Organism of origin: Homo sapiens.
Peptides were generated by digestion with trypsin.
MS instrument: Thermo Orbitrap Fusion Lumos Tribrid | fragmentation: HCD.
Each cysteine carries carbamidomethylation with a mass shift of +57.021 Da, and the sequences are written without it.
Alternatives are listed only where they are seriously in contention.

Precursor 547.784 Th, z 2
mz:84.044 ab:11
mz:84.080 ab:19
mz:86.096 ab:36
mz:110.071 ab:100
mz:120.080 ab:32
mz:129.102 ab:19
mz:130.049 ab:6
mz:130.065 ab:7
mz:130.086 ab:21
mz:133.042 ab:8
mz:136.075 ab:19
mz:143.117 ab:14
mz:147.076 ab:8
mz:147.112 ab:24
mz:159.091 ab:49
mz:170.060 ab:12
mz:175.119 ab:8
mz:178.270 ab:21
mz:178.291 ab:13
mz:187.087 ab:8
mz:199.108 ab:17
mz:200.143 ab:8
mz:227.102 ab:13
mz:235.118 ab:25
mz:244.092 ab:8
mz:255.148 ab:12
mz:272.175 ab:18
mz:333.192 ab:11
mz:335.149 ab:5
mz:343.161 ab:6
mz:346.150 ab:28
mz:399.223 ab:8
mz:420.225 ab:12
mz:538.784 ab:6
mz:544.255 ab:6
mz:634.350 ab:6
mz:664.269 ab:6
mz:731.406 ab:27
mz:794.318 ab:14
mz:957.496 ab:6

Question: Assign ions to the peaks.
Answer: y1 at 147.112; y2 at 333.192; y3 at 420.225; y5 at 634.350; y6 at 731.406; y8 at 957.496; b2 at 235.118; y1-18 at 129.102; y1-17 at 130.086; b3-18 at 346.150; b5-18 at 544.255; precursor-18^2 at 538.784; int(PT) at 199.108; int(PE) at 227.102; int(PTIS) at 399.223; immonium E-18 at 84.044; immonium K-17 at 84.080; immonium L/I at 86.096; immonium H at 110.071; immonium W at 159.091

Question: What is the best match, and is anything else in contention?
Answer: HPEPTISWK
Confidence: 0.99

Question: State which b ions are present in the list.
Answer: b2.

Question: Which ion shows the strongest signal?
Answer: m/z 110.071 is identified as immonium H, representing the immonium ion of histidine.